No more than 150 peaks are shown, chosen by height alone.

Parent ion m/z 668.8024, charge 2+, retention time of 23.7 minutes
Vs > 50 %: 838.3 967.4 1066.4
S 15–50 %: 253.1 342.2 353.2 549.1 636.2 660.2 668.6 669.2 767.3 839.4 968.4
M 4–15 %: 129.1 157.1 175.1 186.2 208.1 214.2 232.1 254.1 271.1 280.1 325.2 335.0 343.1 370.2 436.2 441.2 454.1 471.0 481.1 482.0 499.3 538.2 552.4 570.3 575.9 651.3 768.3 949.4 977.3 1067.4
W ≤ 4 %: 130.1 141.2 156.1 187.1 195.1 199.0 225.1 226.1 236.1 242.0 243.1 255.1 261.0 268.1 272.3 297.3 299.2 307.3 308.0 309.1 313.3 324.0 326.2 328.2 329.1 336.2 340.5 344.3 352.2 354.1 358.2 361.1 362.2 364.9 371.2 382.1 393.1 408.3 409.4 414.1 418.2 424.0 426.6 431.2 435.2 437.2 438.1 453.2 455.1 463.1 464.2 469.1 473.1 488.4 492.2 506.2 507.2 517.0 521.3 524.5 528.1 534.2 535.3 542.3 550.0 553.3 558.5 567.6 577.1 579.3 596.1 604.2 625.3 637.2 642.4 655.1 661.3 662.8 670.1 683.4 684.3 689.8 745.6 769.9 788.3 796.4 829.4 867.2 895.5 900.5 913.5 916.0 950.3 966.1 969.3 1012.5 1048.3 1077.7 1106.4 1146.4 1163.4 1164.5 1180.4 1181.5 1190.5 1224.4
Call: [Formyl]-KNVEAMSGMEGR
Assignment confidence: 0.70
Could also be: K[Formyl]NVEAMSGMEGR (0.15)
Same sequence; the site is what is uncertain.
From protein: Troponin I, slow skeletal muscle (TNNI1, P19237) | Protein's organism: Homo sapiens | Neutral mass: 1335.590 Da
Assignments for the first candidate: {"129.1": "a1", "157.1": "b1", "175.1": "y1", "214.2": "y2-H2O", "232.1": "y2", "253.1": "b2-H2O", "271.1": "b2", "342.2": "a3", "352.2": "b3-H2O", "353.2": "b3-NH3", "354.1": "b3-NH3 isotope", "370.2": "b3", "371.2": "b3 isotope", "481.1": "b4-H2O", "499.3": "b4", "542.3": "a5", "549.1": "y5", "550.0": "y5 isotope", "570.3": "b5", "636.2": "y6", "637.2": "y6 isotope", "767.3": "y7", "768.3": "y7 isotope", "838.3": "y8", "839.4": "y8 isotope", "949.4": "y9-H2O", "967.4": "y9", "968.4": "y9 isotope", "1066.4": "y10", "1067.4": "y10 isotope"}

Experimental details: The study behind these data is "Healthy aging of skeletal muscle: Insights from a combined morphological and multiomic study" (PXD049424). Organism: Homo sapiens. The sample: material: skeletal muscle biopsy; clinical group: healthy (no neuromuscular disorder); extract: whole tissue protein lysate, tryptic digest. enzyme=trypsin. The spectra come from Orbitrap Fusion Lumos, and fragmentation was by HCD. Fragment tolerance: 0.5 m/z.